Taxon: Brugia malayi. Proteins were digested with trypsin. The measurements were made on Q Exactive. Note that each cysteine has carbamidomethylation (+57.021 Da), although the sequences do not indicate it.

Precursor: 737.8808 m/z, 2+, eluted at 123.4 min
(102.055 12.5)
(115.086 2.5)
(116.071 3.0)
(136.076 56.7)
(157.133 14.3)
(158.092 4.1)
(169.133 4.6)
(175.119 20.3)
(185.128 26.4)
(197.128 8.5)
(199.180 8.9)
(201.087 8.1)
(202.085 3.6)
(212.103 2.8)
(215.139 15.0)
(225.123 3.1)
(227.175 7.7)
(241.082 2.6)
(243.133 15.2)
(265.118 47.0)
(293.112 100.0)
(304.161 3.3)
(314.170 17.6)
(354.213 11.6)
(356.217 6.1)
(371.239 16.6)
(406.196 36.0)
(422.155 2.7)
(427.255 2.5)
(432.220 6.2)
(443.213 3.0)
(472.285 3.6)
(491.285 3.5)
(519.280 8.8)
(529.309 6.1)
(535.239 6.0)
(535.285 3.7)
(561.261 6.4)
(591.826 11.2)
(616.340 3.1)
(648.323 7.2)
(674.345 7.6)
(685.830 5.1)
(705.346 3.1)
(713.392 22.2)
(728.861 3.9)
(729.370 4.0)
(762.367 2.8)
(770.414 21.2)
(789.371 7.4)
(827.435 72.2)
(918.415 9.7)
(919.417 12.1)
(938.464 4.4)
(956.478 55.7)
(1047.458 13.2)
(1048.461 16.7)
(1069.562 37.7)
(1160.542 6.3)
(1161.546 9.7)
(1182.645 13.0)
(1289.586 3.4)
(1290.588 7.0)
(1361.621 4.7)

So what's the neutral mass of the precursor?
Result 1473.747 Da; calc: (m/z − 1.00728) × 2.

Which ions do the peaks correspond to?
y1+ 175.119, y3+ 371.239, y4+ 472.285, y5+ 529.309, y6+ 616.340, y7+ 713.392, y8+ 770.414, y9+ 827.435, y10+ 956.478, y11+ 1069.562, y11++ 535.285, y12+ 1182.645, y12++ 591.826, b2+ 293.112, b3+ 406.196, b4+ 519.280, b5+ 648.323, b6+ 705.346, b7+ 762.367, y1-NH3+ 158.092, y3-NH3+ 354.213, y10-H2O+ 938.464, a2+ 265.118, a4+ 491.285, precursor-NH3++ 729.370, int. PV-CO 169.133, int. PV 197.128, int. IL-CO 199.180, int. GGP 212.103, int. EI-CO 215.139, int. EI-H2O 225.123, int. IL 227.175, int. EI 243.133, int. EIL 356.217, imm. E 102.055, imm. Y 136.076

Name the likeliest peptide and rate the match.
#1 YEILEGGPSGTPVR (0.99)
Likely co-fragmented peptide: IAELEEDLEQER, charge 2, m/z 737.36; its peaks: b2+ 185.128, y2+ 304.161, b3+ 314.170, b4+ 427.255, y3+ 432.220, y4+ 561.261, y5+ 674.345, y6+ 789.371, y7+ 918.415, y8+ 1047.458, y9+ 1160.542, y10+ 1289.586